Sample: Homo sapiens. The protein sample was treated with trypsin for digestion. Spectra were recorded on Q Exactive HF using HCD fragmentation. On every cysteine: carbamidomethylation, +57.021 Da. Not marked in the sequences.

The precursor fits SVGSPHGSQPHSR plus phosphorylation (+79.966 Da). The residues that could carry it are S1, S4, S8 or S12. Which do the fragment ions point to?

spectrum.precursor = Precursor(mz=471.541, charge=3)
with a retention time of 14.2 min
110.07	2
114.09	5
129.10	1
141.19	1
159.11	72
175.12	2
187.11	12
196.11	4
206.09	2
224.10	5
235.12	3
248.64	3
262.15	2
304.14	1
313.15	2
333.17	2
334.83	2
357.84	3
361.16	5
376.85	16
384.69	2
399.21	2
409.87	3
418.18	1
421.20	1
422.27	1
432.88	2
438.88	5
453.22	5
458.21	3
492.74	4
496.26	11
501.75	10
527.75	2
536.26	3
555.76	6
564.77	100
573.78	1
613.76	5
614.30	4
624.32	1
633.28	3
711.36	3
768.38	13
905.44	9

S4 fits b2 at 187.11 and y11(2+) at 613.76; the alternative, S1, fails to. A fit to y9(2+) at 501.75, y7 at 768.38 and y8 at 905.44 is obtained with S4 and not with S8. Agreement with y4 at 496.26, y9(2+) at 501.75 and y7 at 768.38 is found for S4 but not for S12. Site assignment: S4 (SVGS(+79.97)PHGSQPHSR).

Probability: 99%
Ion assignments: 175.12 = y1, 262.15 = y2, 399.21 = y3, 496.26 = y4, 248.64 = y4(2+), 624.32 = y5, 711.36 = y6, 768.38 = y7, 384.69 = y7(2+), 905.44 = y8, 453.22 = y8(2+), 501.75 = y9(2+), 613.76 = y11(2+), 187.11 = b2, 492.74 = y9-18(2+), 536.26 = y10-98(2+), 564.77 = y11-98(2+), 614.30 = y12-98(2+), 313.15 = b4-98, 159.11 = a2, 438.88 = precursor-98(3+), 235.12 = int PH, 110.07 = imm H